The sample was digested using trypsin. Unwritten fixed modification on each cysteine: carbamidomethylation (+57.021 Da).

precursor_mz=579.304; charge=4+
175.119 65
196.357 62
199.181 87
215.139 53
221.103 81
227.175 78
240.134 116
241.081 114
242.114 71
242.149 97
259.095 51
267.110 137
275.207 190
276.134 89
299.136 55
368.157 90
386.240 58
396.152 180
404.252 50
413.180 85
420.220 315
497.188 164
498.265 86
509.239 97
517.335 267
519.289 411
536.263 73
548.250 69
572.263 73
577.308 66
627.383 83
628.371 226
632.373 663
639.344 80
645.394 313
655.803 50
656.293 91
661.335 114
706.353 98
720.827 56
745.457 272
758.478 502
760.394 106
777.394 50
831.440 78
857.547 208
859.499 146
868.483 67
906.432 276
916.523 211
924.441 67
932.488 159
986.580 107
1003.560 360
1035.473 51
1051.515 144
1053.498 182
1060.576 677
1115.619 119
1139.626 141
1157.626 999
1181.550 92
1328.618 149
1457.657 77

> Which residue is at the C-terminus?
K, lysine.

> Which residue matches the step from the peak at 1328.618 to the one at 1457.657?
The difference is 129.039, which corresponds to glutamate (E), residue mass 129.043.

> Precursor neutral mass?
(m/z − 1.00728) × 4 = 2313.187 Da.

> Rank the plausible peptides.
EHSKLEAEFQEEVLQLEKK - very high, 99%

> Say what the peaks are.
758.478 y6+; 645.394 y5+; 906.432 b8-H2O+; 517.335 y4+; 628.371 y5-NH3+; 857.547 y7+; 275.207 y2+; 1053.498 b9-H2O+; 1328.618 b11+; 267.110 b2+; 1115.619 y9+; 986.580 y8+; 760.394 y12++; 706.353 b6-H2O+; 1181.550 b10-H2O+; 656.293 b11-NH3++; 627.383 y5-H2O+; 1457.657 b12+; 536.263 b9++; 924.441 b8+; 577.308 b5-H2O+; 386.240 y3-H2O+; 720.827 b12-NH3++; 404.252 y3+; 655.803 b11-H2O++; 777.394 b7-H2O+

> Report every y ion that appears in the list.
y2, y3, y4, y5, y6, y7, y8, y9 and y12.

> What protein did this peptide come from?
Nucleosome assembly protein (SMACR_04506, A0A8S9A309), residues 202 to 220.